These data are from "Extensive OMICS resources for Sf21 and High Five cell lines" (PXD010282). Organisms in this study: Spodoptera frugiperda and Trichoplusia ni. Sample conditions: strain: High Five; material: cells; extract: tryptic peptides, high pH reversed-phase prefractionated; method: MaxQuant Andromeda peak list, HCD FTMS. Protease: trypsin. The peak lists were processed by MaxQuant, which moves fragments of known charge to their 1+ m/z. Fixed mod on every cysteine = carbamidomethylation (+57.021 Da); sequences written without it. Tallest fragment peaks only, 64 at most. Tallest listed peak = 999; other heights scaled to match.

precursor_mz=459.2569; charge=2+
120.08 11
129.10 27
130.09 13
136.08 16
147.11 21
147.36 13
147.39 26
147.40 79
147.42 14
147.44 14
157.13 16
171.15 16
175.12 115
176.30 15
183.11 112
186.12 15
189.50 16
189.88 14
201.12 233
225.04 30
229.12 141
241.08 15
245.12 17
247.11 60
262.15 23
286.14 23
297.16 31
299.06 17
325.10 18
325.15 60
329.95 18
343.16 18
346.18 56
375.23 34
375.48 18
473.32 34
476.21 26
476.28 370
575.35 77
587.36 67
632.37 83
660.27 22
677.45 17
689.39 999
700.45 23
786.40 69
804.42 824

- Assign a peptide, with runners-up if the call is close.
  {"LDGGVTLSR": 0.99}

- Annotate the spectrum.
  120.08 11 n/a
129.10 27 n/a
130.09 13 n/a
136.08 16 n/a
147.11 21 n/a
147.36 13 n/a
147.39 26 n/a
147.40 79 n/a
147.42 14 n/a
147.44 14 n/a
157.13 16 n/a
171.15 16 n/a
175.12 115 y1
176.30 15 n/a
183.11 112 n/a
186.12 15 n/a
189.50 16 n/a
189.88 14 n/a
201.12 233 a2
225.04 30 n/a
229.12 141 b2
241.08 15 n/a
245.12 17 y2-NH3
247.11 60 n/a
262.15 23 y2
286.14 23 b3
297.16 31 n/a
299.06 17 n/a
325.10 18 n/a
325.15 60 b4-H2O
329.95 18 n/a
343.16 18 b4
346.18 56 n/a
375.23 34 y3
375.48 18 n/a
473.32 34 n/a
476.21 26 n/a
476.28 370 y4
575.35 77 y5
587.36 67 n/a
632.37 83 y6
660.27 22 n/a
677.45 17 n/a
689.39 999 y7
700.45 23 n/a
786.40 69 y8-H2O
804.42 824 y8

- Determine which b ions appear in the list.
  b2, b3 and b4.

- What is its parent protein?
  Caspase-1 (LOC113504518, B6EEC1, Trichoplusia ni), residues 181 to 189; it is shared, with other genes numbering 1.

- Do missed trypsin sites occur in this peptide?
  None present.